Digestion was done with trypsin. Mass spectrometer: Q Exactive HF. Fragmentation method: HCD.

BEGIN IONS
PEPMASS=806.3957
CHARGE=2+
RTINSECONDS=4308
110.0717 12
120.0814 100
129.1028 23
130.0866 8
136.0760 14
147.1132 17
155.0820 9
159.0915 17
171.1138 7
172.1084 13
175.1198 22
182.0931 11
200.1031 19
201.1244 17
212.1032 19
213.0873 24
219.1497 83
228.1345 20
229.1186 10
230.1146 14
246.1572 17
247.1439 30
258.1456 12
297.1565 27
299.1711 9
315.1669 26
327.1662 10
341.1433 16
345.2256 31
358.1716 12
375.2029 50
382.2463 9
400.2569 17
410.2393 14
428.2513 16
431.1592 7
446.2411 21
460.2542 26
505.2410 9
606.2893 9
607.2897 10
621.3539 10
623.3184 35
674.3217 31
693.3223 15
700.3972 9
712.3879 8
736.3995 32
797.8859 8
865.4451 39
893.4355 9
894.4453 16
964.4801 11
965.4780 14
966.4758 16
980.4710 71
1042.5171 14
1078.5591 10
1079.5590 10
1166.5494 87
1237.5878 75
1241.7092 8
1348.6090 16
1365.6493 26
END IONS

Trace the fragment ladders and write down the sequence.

The precursor at m/z 806.3957 with charge 2+ has a neutral mass of 1610.777 Da.

The y ladder begins at 19.018 (water plus a proton) and is read from the C-terminus:
y1 175.1198: +156.1020 = R
y2 246.1572: +71.0374 = A
y3 345.2256: +99.0684 = V
y4 460.2542: +115.0286 = D
y5 623.3184: +163.0642 = Y
y6 736.3995: +113.0811 = L/I
y7 865.4451: +129.0456 = E
y8 980.4710: +115.0259 = D
y9 1166.5494: +186.0784 = W
y10 1237.5878: +71.0384 = A
y11 1365.6493: +128.0615 = Q
Last y ion to MH+: 246.13 = a gap, perhaps F + V

The b ladder begins at 1.007 (a proton) and is read from the N-terminus:
b2 247.1439: +246.1366 = a gap, perhaps F + V
b3 375.2029: +128.0590 = Q
b4 446.2411: +71.0382 = A

Partial sequence: (246.1366 Da)QAWDELYDVAR. I and L are not distinguished.

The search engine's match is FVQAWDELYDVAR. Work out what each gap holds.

246.1366 Da is FV, whose residues add up to 246.137.
Calculated mass 1610.773 Da; observed 1610.777 Da.

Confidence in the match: high, 99%
Fragment assignments: imm(F) at 120.08, imm(Y) at 136.08, imm(W) at 159.09, int. VA at 171.11, int. QA-CO at 172.11, y1 at 175.12, int. QA at 200.10, a2 at 219.15, int. VQ at 228.13, y2 at 246.16, b2 at 247.14, int. VQA at 299.17, y3 at 345.23, b3 at 375.20, int. WDE at 431.16, b4 at 446.24, y4 at 460.25, y5-NH3 at 606.29, y5 at 623.32, y11-H2O(2+) at 674.32, y6 at 736.40, prec-NH3(2+) at 797.89, y7 at 865.45, y8 at 980.47, y9 at 1166.55, y10 at 1237.59, y11 at 1365.65